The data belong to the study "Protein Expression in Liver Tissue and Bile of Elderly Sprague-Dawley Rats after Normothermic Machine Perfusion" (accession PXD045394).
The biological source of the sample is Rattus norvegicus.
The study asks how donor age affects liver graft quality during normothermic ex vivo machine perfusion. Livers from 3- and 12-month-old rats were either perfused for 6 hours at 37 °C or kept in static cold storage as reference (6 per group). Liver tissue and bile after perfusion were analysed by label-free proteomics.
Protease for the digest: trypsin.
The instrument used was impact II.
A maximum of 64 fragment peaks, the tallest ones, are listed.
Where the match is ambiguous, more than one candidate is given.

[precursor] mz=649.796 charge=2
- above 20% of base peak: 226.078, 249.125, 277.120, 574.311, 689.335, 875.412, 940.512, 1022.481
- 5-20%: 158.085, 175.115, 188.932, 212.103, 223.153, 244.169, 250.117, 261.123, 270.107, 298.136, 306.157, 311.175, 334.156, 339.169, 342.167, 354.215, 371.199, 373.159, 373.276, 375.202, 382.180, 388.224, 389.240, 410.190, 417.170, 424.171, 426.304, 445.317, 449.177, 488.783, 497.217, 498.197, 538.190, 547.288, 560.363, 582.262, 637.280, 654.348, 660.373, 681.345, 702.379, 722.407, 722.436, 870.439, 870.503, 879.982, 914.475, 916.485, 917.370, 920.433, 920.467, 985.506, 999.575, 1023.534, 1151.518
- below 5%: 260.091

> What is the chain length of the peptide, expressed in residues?
10 residues in total.

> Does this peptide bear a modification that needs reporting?
No modification to report.

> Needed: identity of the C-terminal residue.
Arginine, symbol R.

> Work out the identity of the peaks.
ion	m/z
y4	388.224
y5 +W	574.311
y6 +D	689.335
y7 +W	875.412
y8 +F	1022.481
y9 +E	1151.518
b2 +FE	277.120
y4-NH3	371.199
a2	249.125
int FW-CO	306.157
int FW	334.156
int FWD	449.177

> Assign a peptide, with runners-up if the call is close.
FEFWDWVGGR (0.99)

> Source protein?
Glucose-6-phosphate isomerase (Gpi, Q6P6V0), residues 264 to 273.

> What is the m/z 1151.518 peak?
m/z 1151.518, ion y9, the last 9 residues (EFWDWVGGR), charge 1+.

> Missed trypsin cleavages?
None were missed.